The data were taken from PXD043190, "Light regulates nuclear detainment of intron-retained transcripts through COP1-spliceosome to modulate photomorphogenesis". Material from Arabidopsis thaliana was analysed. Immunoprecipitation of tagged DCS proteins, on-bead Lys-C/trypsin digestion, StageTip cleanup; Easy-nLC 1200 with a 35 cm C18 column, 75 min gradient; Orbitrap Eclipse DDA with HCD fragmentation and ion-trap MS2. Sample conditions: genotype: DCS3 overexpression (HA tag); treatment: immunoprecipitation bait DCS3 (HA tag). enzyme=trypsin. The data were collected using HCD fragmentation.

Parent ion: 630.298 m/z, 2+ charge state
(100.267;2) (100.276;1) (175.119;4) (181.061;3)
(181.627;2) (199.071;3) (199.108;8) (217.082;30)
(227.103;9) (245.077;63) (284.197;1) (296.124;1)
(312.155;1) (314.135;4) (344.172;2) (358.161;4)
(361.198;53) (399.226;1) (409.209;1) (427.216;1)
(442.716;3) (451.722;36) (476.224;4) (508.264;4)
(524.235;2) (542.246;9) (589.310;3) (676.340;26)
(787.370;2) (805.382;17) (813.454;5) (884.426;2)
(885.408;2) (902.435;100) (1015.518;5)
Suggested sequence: DELPESIDWR
Match confidence: 0.99
Formula: C55H82N14O20
Calculated monoisotopic mass: 1258.5830 Da
Intensity explained: 95%
Backbone bonds with an ion: 8 of 9
Order not shown by the fragments: D1-E2
Assignments: 175.119 y1, 361.198 y2, 476.224 y3, 589.310 y4, 676.340 y5, 805.382 y6, 902.435 y7, 451.722 y7++, 1015.518 y8, 508.264 y8++, 245.077 b2, 358.161 b3, 344.172 y2-NH3, 787.370 y6-H2O, 884.426 y7-H2O, 885.408 y7-NH3, 442.716 y7-H2O++, 217.082 a2, 199.108 internal-PE-CO, 227.103 internal-PE, 296.124 internal-PES-H2O, 314.135 internal-PES, 427.216 internal-LPES, 542.246 internal-PESID